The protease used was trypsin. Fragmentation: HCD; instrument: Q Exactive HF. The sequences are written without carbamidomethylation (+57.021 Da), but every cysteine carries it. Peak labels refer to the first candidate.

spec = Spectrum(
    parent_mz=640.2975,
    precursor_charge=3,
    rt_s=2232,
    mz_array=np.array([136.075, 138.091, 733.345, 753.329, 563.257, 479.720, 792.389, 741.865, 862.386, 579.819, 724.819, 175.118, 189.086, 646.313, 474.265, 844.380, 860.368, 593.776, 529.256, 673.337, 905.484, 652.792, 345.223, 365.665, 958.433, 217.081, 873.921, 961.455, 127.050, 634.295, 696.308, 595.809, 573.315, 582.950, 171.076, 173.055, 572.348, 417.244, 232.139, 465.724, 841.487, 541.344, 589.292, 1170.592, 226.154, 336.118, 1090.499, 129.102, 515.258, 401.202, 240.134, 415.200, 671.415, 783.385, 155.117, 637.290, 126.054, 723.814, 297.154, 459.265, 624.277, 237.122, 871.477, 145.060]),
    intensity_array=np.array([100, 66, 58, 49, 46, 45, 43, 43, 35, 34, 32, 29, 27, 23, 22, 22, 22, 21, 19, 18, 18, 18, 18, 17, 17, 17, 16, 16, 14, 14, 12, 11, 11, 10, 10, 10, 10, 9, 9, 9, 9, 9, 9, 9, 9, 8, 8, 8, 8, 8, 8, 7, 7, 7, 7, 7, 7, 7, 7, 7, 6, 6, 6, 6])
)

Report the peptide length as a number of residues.
17 residues.

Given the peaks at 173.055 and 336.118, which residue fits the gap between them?
Peak-to-peak difference 163.063; matches tyrosine (Y), residue mass 163.063.

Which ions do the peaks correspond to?
136.075 is Imm-Y, 145.060 is a2, 173.055 is b2, 175.118 is y1, 189.086 is int(ES-28), 217.081 is int(ES), 232.139 is y2, 336.118 is b3, 345.223 is y3, 365.665 is b6^2+, 415.200 is b7^2+, 474.265 is y4, 479.720 is b8^2+, 529.256 is b9^2+, 582.950 is y15^3+, 589.292 is y5, 593.776 is b10^2+, 634.295 is precursor-18^3+, 637.290 is b11^2+, 646.313 is y6, 673.337 is y12^2+, 733.345 is y7, 741.865 is y13^2+, 783.385 is y14-18^2+, 792.389 is y14^2+, 844.380 is b15^2+, 862.386 is y8, 873.921 is y15^2+, 958.433 is b8, 961.455 is y9, 1090.499 is y10

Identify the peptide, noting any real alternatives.
GDYTHRVEVESGDEIGR 0.99